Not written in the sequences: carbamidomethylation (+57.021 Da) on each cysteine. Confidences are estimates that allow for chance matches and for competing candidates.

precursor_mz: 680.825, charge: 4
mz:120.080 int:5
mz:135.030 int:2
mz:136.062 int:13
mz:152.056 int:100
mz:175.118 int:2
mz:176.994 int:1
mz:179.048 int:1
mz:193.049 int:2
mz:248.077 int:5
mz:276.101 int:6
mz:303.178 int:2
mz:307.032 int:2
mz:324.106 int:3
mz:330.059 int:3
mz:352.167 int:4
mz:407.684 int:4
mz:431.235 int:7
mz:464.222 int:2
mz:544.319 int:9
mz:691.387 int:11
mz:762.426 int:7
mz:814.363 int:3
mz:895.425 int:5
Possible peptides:
* RS[Phospho]PVS[Phospho]PQLQQQHQAAAAAFLQQR 0.90
Elemental formula: C110H180N38O39P2 | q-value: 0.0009 | Source protein: Cytoplasmic polyadenylation element-binding protein 2 (CPEB2, Q7Z5Q1) | Residues: 88-110 | Taxon: Homo sapiens | Residues whose order the peaks leave open: R1-S2, P3-A17
Peak annotations:
| m/z | ion |
|---|---|
| 120.080 | F immonium |
| 175.118 | y1 |
| 303.178 | y2 |
| 324.106 | b2 |
| 407.684 | b7-98^2+ |
| 431.235 | y3 |
| 464.222 | b8-98^2+ |
| 544.319 | y4 |
| 691.387 | y5 |
| 762.426 | y6 |
| 814.363 | b7-98 |
| 895.425 | b16-98^2+ |

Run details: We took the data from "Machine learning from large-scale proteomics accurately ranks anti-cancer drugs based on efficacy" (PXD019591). Source species: Homo sapiens. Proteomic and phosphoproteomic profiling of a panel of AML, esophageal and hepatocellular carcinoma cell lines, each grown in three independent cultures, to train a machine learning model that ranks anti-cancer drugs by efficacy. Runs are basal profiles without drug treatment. Sample conditions: material: cancer cell line. Enzymatic digestion was performed using trypsin. Tandem mass spectra were obtained on Q Exactive Plus.